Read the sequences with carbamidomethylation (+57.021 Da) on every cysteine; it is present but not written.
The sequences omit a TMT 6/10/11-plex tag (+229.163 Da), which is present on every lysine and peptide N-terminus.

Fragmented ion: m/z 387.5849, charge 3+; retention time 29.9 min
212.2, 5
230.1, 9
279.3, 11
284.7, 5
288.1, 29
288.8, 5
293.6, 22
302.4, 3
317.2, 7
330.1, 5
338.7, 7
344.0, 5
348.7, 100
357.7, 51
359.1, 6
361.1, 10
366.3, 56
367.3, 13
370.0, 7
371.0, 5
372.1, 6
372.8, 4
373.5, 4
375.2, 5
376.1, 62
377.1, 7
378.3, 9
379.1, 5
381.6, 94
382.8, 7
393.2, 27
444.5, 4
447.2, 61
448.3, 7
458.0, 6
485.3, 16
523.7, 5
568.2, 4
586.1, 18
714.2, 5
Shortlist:
* AALTQAK: 0.98
Modifications: only the fixed ones | Chemical formula: C46[13C]8H95N11[15N]2O14 | Error: -0.2 ppm | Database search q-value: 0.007 | Order not fixed by the main ion series: A1-A2
Labelled peaks: 288.1 [y3(2+)] | 293.6 [b4(2+)] | 338.7 [y4(2+)] | 348.7 [b5-18(2+)] | 357.7 [b5(2+)] | 372.1 [b2] | 376.1 [y1] | 377.1 [y1+i] | 381.6 [precursor-18(3+)] | 393.2 [b6(2+)] | 447.2 [y2] | 448.3 [y2+i] | 485.3 [b3] | 586.1 [b4]

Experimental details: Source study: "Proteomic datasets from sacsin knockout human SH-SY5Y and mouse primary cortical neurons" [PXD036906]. The sample was obtained from Mus musculus. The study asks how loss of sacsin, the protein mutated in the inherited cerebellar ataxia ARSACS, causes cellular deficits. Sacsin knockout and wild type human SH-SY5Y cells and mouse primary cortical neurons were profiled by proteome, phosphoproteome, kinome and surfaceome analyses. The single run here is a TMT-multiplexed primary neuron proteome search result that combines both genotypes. Digestion of the proteins employed trypsin. The peptide ions were fragmented by CID. MS2 resolution: low (0.5 m/z tolerance).